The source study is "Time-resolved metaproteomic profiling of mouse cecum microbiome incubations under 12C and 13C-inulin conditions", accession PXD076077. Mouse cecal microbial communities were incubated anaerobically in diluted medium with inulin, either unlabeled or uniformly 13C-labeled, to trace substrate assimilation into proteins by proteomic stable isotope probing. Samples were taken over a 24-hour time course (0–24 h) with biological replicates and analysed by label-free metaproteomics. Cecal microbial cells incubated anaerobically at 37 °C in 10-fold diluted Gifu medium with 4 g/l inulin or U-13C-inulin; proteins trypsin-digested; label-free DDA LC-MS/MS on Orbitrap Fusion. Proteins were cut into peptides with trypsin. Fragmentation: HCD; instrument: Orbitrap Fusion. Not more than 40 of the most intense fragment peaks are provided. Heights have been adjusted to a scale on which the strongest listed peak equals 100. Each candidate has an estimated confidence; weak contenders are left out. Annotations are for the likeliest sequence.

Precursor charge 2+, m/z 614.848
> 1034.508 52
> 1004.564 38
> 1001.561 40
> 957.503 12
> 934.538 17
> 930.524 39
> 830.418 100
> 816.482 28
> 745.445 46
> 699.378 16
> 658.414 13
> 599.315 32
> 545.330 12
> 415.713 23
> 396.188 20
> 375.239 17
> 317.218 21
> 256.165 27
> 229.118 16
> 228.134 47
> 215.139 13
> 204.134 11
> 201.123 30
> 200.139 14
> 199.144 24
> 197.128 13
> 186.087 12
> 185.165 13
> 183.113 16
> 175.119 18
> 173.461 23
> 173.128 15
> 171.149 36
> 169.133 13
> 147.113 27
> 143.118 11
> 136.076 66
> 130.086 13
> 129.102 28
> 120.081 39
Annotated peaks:
  147.113 y1+
  317.218 y3+
  545.330 y5+
  658.414 y6+
  745.445 y7+
  816.482 y8+
  930.524 y9+
  1001.561 y10+
  228.134 b3+
  129.102 y1-H2O+
  130.086 y1-NH3+
  396.188 b5-NH3+
  200.139 a3+
Likeliest peptide: AGVANASLLDGIK, firm
Elemental formula: C53H93N15O18
Calculated monoisotopic mass: 1227.6823 Da
Explained intensity: 33%
Neutral mass: 1227.681 Da